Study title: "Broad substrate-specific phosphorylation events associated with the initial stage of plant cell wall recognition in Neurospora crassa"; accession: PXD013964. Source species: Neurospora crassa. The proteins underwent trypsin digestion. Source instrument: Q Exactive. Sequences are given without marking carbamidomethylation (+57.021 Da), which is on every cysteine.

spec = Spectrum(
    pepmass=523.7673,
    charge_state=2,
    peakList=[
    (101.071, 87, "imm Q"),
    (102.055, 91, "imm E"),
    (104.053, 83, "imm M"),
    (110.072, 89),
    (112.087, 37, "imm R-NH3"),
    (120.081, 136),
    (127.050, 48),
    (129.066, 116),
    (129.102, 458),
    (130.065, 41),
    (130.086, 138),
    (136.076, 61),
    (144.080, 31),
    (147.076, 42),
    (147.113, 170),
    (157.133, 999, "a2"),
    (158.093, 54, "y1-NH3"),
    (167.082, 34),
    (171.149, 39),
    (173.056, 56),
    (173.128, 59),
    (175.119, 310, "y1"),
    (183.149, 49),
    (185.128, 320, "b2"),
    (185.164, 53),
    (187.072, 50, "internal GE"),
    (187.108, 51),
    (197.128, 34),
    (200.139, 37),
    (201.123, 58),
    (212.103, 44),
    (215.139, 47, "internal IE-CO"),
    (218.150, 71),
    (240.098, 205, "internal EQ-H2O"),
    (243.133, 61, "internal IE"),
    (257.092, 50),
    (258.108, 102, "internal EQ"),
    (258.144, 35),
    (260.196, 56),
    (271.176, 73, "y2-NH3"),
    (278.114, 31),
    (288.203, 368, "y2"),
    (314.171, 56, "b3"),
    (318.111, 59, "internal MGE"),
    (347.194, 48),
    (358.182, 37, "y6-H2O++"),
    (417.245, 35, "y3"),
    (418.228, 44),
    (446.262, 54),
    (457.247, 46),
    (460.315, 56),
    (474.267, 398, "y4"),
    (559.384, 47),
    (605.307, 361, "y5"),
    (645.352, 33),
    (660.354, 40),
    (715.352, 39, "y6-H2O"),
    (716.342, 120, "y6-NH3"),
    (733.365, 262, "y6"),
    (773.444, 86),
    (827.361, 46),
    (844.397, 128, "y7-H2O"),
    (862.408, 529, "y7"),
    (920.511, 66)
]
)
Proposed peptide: AIEQMGELR (99%)
Modifications: none; Elemental formula: C43H75N13O15S; Theoretical neutral mass: 1045.5226 Da; Error: -2.5 ppm; Matched intensity: 65%; Bonds covered: 7 of 8; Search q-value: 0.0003; From protein: precorrin-2 dehydrogenase (NCU07585, Q7SBH1); Protein's organism: Neurospora crassa; Precursor neutral mass: 1045.520 Da; Residues whose order the peaks leave open: A1-I2